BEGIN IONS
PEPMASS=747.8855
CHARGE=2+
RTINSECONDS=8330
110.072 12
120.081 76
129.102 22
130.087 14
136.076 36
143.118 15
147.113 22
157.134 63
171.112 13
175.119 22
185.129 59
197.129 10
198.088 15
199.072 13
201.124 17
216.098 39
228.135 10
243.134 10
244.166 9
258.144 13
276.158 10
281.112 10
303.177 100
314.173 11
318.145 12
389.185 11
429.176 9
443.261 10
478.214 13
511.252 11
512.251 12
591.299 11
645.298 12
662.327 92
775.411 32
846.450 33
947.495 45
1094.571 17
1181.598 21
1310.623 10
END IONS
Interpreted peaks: 175.119 y1 +R | 303.177 y2 +Q | 662.327 y5 +PFD | 775.411 y6 +L | 846.450 y7 +A | 947.495 y8 +T | 1094.571 y9 +F | 1181.598 y10 +S | 591.299 y10++ | 185.129 b2 +AL | 314.173 b3 +E | 645.298 y5-NH3 | 157.134 a2 | 243.134 internal LE | 120.081 Imm-F
Shortlist:
#1 ALESFTALPFDQR: confident
Modified residues: none
Elemental formula: C68H103N17O21
Calculated mass: 1493.7514 Da
Share of listed intensity explained: 62%
Bond coverage: 9 of 12
From protein: Hydroxyacid-oxoacid transhydrogenase, mitochondrial (hphd-1, Q9U2M4)
Location: 244-256
Protein's organism: Caenorhabditis elegans
Specificity: one end was not made by the enzyme
Residues whose order the peaks leave open: A1-L2, P9-D11

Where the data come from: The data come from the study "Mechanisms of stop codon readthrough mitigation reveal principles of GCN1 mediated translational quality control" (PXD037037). The study's record names Caenorhabditis elegans and Homo sapiens. Digest: trypsin. Fragmentation was carried out by HCD, with Q Exactive HF as the instrument.